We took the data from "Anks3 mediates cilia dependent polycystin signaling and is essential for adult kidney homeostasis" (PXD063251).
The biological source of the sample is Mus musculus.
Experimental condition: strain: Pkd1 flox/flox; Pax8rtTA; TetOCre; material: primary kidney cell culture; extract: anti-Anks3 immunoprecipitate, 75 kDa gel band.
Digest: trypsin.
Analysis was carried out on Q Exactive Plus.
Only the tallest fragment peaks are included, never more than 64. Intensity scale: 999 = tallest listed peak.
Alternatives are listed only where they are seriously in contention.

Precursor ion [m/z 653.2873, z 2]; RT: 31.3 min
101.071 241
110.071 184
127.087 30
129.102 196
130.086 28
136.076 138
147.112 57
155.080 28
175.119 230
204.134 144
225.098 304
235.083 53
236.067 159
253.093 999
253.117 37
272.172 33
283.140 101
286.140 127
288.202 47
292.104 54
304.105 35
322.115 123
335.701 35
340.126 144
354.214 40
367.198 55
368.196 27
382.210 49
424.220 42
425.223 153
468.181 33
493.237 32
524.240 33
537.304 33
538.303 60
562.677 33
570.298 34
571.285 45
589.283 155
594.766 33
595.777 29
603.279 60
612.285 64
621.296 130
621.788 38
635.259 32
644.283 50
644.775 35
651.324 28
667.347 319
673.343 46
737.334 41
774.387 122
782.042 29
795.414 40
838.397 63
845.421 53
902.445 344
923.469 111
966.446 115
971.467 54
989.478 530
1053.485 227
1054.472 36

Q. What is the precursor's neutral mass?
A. From (m/z − 1.00728) × 2 we get 1304.560 Da.

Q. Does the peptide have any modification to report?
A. Yep: carbamidomethylation on C8 and oxidation on M9.

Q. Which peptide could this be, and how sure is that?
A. DHSGATAC(cam)M(ox)LAR 99%

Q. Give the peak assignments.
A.
175.119,y(1)
737.334,y(6)
838.397,y(7)
966.446,y(9)
1053.485,y(10)
595.777,y(11)(2+)
253.093,b(2)
340.126,b(3)
468.181,b(5)
673.343,y(6)-CH4SO
774.387,y(7)-CH4SO
902.445,y(9)-CH4SO
989.478,y(10)-CH4SO
235.083,b(2)-H2O
322.115,b(3)-H2O
225.098,a(2)
644.283,prec-H2O(2+)
644.775,prec-NH3(2+)
110.071,imm. H